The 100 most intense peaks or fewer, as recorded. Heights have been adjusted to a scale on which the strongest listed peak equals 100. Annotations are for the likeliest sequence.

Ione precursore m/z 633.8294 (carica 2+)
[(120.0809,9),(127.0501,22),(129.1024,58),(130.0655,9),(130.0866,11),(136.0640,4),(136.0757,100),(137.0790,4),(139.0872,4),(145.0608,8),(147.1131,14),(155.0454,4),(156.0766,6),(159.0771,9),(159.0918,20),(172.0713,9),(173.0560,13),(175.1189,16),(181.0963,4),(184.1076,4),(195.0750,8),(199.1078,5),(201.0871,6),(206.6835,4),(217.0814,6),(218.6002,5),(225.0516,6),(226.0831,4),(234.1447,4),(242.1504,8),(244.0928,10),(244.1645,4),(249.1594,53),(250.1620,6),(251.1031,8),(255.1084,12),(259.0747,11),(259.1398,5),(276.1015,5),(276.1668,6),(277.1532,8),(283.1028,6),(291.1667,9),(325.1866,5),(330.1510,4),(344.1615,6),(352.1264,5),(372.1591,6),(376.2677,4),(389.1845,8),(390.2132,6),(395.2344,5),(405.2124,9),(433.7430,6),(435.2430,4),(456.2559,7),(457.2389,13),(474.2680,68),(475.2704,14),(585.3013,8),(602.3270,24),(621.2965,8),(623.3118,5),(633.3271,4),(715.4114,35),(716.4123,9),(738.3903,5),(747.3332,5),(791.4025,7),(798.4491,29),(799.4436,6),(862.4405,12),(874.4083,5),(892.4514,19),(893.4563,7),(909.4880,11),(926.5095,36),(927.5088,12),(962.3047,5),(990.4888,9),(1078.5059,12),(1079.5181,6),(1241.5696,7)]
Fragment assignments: 175.1189 y1 | 276.1668 y2 | 474.2680 y4 | 602.3270 y5 | 715.4114 y6 | 862.4405 y7 | 990.4888 y8 | 277.1532 b2 | 405.2124 b3 | 456.2559 y4-H2O | 457.2389 y4-NH3 | 585.3013 y5-NH3 | 798.4491 y7-CH4SO | 926.5095 y8-CH4SO | 259.1398 b2-H2O | 249.1594 a2 | 181.0963 int PT-H2O | 199.1078 int PT | 242.1504 int IQ | 276.1015 int QM(+15.99) | 389.1845 int IQM(+15.99) | 136.0757 Imm-Y | 137.0790 Imm-Y+i | 250.1620 a2+i | 475.2704 y4+i | 716.4123 y6+i | 927.5088 y8-CH4SO+i
Possible peptides: {"YIQM(+15.99)IQPTTR": "99%"}
Formula: C55H91N15O17S | Theoretical neutral mass: 1265.6438 Da | Precursor error: +0.3 ppm | Cleavages seen: 7 of 9 | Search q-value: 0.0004 | Neutral mass: 1265.644 Da | Order not fixed by the main ion series: Y1-I2, P7-T8

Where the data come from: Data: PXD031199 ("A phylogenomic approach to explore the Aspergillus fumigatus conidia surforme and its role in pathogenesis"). The sample: material: conidial surface peptides (trypsin shaving); medium: potato dextrose agar. Proteolytic enzyme: trypsin. Instrument | Q Exactive HF.